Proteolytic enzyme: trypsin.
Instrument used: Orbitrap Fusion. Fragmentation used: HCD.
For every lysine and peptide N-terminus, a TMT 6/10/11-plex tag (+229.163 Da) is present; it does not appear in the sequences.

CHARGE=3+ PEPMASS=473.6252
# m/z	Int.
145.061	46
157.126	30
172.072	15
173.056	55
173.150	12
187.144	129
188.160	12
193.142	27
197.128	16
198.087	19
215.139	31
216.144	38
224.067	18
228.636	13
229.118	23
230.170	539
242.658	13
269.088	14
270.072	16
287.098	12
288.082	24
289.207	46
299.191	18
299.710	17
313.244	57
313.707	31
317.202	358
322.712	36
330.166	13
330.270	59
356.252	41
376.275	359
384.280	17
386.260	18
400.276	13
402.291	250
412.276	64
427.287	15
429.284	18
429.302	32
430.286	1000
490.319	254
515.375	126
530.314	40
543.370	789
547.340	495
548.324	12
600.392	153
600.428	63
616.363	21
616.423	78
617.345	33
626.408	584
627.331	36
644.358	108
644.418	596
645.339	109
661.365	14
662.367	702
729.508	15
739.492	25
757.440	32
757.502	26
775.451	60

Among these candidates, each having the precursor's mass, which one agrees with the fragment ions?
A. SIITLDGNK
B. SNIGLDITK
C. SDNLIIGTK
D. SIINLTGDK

Answer: A
Matched b and y ions: 10 for A, 2 for B, 2 for C and 5 for D.

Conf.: near certain, 99%
Explained peaks:
y1	376.275
y2	490.319
y3	547.340
y4	662.367
y5	775.451
b1	317.202
b2	430.286
b3	543.370
b4	644.418
b5	757.502
y3-NH3	530.314
y4-H2O	644.358
y4-NH3	645.339
y5-H2O	757.440
b2-H2O	412.276
b4-H2O	626.408
b5-H2O	739.492
a1	289.207
a2	402.291
a3	515.375
a4	616.423
a5	729.508
int DG-CO	145.061
int GN	172.072
int DG	173.056
int IT-CO	187.144
int IT-H2O	197.128
int IT	215.139
int LD	229.118
int DGN	287.098
int TLD	330.166
intact tag	230.170